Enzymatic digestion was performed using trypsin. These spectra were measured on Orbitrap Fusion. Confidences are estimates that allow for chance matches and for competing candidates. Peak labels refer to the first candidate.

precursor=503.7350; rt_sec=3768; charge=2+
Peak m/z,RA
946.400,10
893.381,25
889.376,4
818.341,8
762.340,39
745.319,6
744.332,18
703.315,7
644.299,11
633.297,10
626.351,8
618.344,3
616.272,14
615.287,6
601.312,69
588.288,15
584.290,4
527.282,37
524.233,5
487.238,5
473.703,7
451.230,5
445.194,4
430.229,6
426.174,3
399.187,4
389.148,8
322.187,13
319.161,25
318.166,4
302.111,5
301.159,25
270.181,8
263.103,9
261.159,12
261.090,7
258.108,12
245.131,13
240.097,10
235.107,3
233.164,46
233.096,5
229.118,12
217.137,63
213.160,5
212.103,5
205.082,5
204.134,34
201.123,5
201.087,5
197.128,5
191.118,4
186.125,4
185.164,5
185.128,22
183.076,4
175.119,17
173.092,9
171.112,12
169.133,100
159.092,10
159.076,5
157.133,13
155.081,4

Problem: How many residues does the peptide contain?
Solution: Residues: 8.

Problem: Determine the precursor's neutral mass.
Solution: 1005.455 Da, where the mass equals 2 times (m/z − 1.00728).

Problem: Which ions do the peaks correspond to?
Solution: 204.134 [y2 +GK], 319.161 [y3 +D], 633.297 [y5 +QW], 762.340 [y6 +E], 893.381 [y7 +M], 245.131 [b2 +LM], 186.125 [y2-18], 615.287 [y5-18], 616.272 [y5-17], 744.332 [y6-18], 745.319 [y6-17], 217.137 [a2], 389.148 [internal MEQ], 159.092 [imm W]

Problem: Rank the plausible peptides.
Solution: LMEQWDGK
Conf.: 99%

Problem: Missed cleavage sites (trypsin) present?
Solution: No site was missed.

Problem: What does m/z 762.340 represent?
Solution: mz=762.340; ion=y6; description=the last 6 residues (EQWDGK), charge 1+

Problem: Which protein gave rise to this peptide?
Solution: L-lactate dehydrogenase, putative (SPO0813, Q5LV89, Ruegeria pomeroyi), residues 241 to 248.

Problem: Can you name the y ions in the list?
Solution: y2, y3, y5, y6 and y7.